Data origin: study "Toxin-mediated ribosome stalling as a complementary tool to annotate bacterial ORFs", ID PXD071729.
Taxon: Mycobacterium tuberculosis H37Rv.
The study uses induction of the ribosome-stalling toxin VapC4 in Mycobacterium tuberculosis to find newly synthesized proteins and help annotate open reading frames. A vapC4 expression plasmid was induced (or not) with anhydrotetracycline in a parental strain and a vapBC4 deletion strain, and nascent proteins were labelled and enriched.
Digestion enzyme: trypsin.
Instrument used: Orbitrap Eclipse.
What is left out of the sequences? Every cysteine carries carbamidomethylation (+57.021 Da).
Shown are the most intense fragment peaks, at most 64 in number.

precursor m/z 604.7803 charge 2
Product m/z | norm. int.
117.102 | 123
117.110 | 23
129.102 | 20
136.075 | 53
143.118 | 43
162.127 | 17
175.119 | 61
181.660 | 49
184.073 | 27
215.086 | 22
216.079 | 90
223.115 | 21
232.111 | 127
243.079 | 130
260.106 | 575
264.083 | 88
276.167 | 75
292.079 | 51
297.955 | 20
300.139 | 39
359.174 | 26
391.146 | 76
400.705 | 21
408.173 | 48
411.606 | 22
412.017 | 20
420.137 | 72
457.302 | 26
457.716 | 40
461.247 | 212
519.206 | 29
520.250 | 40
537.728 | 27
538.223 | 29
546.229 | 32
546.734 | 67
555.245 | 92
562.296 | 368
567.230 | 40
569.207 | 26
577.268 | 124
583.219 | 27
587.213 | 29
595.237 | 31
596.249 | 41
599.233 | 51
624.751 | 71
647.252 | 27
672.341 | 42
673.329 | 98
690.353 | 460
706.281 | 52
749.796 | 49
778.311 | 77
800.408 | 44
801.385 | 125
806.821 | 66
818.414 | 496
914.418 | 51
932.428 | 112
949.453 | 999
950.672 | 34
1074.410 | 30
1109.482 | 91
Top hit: VCMQQTGQTR - confident, 99%
Chemical formula: C46H81N17O17S2
Matched intensity: 71%
Bonds covered: 8 of 9
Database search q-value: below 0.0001
Protein: Serine/threonine-protein kinase PknF (pknF, P9WI75)
Protein positions: 453-462
Species: Mycobacterium tuberculosis
Neutral mass: 1207.546 Da
Interpreted peaks: 175.12 y1 +R; 276.17 y2 +T; 461.25 y4 +GQ; 562.30 y5 +T; 690.35 y6 +Q; 818.41 y7 +Q; 949.45 y8 +M; 1109.48 y9 +C; 555.25 y9++; 260.11 b2 +VC; 391.15 b3 +M; 519.21 b4 +Q; 672.34 y6-H2O; 673.33 y6-NH3; 800.41 y7-H2O; 801.39 y7-NH3; 400.71 y7-H2O++; 932.43 y8-NH3; 546.73 y9-NH3++; 232.11 a2; 264.08 CM-CO internal; 292.08 CM internal; 420.14 CMQ internal